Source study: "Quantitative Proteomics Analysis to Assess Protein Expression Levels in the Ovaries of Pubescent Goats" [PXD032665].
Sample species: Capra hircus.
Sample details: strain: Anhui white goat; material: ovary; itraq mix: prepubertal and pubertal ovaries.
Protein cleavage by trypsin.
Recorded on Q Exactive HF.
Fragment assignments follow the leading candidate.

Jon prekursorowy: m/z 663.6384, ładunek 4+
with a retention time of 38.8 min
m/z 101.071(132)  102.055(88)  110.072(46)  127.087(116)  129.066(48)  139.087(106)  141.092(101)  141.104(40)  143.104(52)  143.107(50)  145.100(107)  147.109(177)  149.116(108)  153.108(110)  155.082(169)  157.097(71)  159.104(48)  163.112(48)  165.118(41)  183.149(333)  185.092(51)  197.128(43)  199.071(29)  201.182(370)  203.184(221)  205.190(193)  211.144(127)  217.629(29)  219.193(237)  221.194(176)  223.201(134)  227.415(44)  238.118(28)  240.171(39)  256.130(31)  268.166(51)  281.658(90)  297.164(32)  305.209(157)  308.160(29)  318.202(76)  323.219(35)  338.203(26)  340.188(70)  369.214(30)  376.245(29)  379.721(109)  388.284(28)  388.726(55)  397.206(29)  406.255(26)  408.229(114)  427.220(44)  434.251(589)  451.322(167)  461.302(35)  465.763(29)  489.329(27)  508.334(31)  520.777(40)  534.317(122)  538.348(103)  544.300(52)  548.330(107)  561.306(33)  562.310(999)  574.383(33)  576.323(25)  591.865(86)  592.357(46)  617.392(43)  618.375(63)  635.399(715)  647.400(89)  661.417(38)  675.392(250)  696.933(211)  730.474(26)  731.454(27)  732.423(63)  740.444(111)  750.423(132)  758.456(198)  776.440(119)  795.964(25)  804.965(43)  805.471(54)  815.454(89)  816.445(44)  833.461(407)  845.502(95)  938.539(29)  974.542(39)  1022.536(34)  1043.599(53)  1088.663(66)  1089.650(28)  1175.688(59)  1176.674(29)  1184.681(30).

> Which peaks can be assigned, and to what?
[(538.348, "y2 +SK(itraq8)"), (635.399, "y3 +P"), (318.202, "y3^2"), (750.423, "y4 +D"), (591.865, "y5^2 +K(itraq8)"), (696.933, "y7^2 +PI"), (740.444, "y8^2 +S"), (804.965, "y9^2 +E"), (938.539, "y12^2 +GPL"), (434.251, "b1 +(itraq8)-E"), (562.310, "b2 +Q"), (675.392, "b3 +I"), (776.440, "b4 +T"), (833.461, "b5 +G"), (1043.599, "b7 +PL"), (617.392, "y3-H2O"), (618.375, "y3-NH3"), (732.423, "y4-H2O"), (795.964, "y9-H2O^2"), (544.300, "b2-H2O"), (815.454, "b5-H2O"), (406.255, "a1"), (534.317, "a2"), (647.400, "a3"), (805.471, "a5"), (127.087, "GP-CO internal"), (155.082, "GP internal"), (157.097, "SP-CO internal"), (183.149, "PL-CO internal"), (185.092, "SP internal"), (211.144, "PL internal"), (268.166, "GPL internal"), (369.214, "ITGP internal"), (397.206, "GPLE internal"), (548.330, "K(itraq8)D internal"), (661.417, "IK(itraq8)D internal"), (730.474, "SPIK(itraq8) internal"), (101.071, "immonium Q"), (102.055, "immonium E"), (305.209, "intact tag")]

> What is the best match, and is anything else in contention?
(itraq8)-EQITGPLESPIK(itraq8)DPSK(itraq8) (0.99)

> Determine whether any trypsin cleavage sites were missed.
The count is 1, after K12.

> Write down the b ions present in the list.
b1, b2, b3, b4, b5 and b7.

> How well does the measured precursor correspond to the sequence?
That is an error of -2.4 ppm, since the calculated m/z is 663.6400.